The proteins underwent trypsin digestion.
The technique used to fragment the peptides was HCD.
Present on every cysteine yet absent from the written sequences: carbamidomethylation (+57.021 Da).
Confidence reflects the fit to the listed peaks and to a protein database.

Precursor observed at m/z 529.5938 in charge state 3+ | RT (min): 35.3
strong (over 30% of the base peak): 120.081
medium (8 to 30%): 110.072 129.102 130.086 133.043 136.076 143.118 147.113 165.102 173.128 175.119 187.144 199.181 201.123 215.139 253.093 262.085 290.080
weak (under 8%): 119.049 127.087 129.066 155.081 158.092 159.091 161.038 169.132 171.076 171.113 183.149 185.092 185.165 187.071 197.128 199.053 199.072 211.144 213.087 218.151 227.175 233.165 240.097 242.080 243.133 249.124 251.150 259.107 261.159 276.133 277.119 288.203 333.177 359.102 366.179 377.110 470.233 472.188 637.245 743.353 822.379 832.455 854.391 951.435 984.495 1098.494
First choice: CESLIIQCLHDAK - 0.99
Chemical formula: C66H111N19O22S2
Theoretical neutral mass: 1585.7592 Da
Precursor error: +0.2 ppm
Share of listed intensity explained: 30%
Fragment assignments:
* 147.11 = y1
* 218.15 = y2
* 333.18 = y3
* 470.23 = y4
* 743.35 = y6
* 984.50 = y8
* 290.08 = b2
* 377.11 = b3
* 129.10 = y1-H2O
* 130.09 = y1-NH3
* 201.12 = y2-NH3
* 854.39 = y7-NH3
* 359.10 = b3-H2O
* 472.19 = b4-H2O
* 133.04 = a1
* 262.09 = a2
* 366.18 = int. LHD
* 110.07 = imm. H